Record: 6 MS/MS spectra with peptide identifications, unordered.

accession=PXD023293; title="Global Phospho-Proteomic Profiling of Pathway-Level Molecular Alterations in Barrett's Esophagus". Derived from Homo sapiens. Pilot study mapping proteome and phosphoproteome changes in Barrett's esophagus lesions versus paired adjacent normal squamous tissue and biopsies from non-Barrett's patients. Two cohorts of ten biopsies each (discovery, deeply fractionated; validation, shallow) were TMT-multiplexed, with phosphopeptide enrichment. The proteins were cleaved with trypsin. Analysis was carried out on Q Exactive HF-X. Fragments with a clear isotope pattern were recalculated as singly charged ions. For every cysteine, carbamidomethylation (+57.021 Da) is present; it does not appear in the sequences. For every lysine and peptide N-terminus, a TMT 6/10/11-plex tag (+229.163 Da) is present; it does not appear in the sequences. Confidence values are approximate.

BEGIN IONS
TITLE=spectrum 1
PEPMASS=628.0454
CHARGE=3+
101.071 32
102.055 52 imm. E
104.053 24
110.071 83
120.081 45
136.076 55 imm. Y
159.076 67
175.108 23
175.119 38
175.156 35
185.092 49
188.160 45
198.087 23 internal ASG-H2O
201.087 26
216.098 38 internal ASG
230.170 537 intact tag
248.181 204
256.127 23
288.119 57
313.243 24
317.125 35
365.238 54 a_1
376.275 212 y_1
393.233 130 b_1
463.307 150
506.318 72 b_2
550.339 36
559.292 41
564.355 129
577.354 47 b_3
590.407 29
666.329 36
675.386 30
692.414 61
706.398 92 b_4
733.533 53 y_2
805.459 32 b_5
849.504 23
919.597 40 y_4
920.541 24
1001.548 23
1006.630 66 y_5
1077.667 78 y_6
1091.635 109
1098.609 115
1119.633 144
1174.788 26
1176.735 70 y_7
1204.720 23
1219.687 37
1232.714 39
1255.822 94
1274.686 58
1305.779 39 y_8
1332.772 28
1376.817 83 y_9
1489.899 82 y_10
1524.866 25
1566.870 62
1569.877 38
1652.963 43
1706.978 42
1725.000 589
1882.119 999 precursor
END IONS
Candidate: YLAEVASGEKK
Reliability: 0.99
Not ruled out: -
Formula: C77[13C]12H147N16[15N]3O24
Intensity explained: 50%
Bond coverage: 9 of 10

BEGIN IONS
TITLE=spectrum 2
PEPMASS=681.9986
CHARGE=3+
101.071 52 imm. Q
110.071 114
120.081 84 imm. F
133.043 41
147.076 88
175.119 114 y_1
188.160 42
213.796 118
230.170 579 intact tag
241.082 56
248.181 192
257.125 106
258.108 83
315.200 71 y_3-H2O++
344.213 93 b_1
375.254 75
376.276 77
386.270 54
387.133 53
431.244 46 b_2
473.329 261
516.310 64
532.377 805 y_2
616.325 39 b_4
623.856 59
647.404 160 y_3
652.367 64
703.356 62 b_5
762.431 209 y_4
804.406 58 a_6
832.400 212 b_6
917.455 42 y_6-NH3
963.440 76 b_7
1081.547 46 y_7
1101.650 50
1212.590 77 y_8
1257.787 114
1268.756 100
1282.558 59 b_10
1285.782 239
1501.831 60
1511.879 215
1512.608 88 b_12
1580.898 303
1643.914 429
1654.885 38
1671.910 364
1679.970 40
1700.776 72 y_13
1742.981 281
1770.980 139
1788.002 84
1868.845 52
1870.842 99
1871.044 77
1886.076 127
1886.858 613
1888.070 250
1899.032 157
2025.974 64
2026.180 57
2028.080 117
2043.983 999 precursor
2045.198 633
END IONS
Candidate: NSQGSEMFGDDDKR
Reliability: 0.99
Not ruled out: -
Formula: C78[13C]8H136N22[15N]2O31S
Intensity explained: 39%
Bond coverage: 10 of 13

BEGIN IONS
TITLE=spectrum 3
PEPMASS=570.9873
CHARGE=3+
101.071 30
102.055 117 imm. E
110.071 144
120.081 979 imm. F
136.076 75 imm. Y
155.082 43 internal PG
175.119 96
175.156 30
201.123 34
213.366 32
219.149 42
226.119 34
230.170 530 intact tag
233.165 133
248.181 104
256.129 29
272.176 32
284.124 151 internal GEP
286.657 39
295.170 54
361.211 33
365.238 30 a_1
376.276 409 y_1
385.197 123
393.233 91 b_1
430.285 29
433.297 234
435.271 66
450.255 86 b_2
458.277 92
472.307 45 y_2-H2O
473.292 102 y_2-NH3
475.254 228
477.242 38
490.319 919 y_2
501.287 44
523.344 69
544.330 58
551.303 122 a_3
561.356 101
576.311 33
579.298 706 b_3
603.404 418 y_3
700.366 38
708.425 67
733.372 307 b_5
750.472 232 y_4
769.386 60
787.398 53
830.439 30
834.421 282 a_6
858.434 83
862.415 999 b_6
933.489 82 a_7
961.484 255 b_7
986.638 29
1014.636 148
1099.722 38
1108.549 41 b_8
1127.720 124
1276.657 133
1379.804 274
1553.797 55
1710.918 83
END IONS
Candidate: YGEPGEVFINK
Reliability: 0.99
Not ruled out: -
Formula: C74[13C]8H125N15[15N]2O22
Intensity explained: 69%
Bond coverage: 9 of 10

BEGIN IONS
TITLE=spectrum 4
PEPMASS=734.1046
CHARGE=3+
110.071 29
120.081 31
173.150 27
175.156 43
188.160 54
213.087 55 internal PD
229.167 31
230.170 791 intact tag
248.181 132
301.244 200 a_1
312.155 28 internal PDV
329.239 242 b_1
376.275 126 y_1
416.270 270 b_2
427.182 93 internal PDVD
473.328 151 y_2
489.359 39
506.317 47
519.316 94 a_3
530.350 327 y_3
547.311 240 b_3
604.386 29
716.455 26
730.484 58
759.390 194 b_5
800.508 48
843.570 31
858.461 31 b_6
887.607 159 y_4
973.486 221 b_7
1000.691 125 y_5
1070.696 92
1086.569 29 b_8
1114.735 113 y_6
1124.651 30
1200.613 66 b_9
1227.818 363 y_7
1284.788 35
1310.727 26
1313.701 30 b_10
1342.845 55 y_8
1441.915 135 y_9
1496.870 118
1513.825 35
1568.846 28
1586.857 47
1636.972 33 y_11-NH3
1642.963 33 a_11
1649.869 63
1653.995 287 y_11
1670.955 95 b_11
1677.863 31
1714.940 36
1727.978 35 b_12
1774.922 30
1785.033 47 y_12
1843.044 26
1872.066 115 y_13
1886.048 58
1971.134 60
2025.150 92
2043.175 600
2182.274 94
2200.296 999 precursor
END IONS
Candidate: VSMPDVDLNLKGPK
Reliability: 0.99
Not ruled out: -
Formula: C90[13C]12H173N20[15N]3O27S
Intensity explained: 73%
Bond coverage: 12 of 13

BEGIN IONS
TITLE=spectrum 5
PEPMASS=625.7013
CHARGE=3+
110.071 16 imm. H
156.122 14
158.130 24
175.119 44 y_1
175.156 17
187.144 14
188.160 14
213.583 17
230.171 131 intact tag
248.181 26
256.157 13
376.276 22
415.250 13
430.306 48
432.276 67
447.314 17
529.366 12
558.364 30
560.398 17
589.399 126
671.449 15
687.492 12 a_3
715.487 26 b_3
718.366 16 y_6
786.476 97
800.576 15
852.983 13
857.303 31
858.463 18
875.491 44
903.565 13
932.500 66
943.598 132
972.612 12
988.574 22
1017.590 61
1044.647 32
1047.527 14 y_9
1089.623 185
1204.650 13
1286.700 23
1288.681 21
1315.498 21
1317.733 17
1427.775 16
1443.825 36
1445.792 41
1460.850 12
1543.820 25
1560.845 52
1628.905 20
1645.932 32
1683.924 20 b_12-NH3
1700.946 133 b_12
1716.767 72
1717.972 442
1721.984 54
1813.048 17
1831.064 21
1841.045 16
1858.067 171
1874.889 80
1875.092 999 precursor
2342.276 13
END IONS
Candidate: AKGLEISGTFTHR
Reliability: 0.90
Not ruled out: -
Formula: C78[13C]8H141N21[15N]2O23
Intensity explained: 36%
Bond coverage: 4 of 12

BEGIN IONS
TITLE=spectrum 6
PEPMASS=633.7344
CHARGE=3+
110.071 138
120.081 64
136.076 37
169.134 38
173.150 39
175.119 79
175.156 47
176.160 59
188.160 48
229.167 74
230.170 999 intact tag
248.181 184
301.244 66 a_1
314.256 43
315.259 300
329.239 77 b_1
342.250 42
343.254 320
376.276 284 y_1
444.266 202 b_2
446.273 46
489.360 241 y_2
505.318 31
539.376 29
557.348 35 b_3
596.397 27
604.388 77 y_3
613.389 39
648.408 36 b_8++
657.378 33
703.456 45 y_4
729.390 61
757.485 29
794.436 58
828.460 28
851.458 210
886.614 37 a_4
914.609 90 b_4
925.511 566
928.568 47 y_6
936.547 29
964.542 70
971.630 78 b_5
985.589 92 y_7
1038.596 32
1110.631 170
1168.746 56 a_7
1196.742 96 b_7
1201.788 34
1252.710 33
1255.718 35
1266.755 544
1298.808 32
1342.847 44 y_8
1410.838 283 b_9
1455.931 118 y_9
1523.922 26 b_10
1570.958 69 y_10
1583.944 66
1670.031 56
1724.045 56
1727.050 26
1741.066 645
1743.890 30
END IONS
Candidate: VDLKGPQVDIK
Reliability: 0.99
Not ruled out: -
Formula: C78[13C]12H154N17[15N]3O23
Intensity explained: 41%
Bond coverage: 9 of 10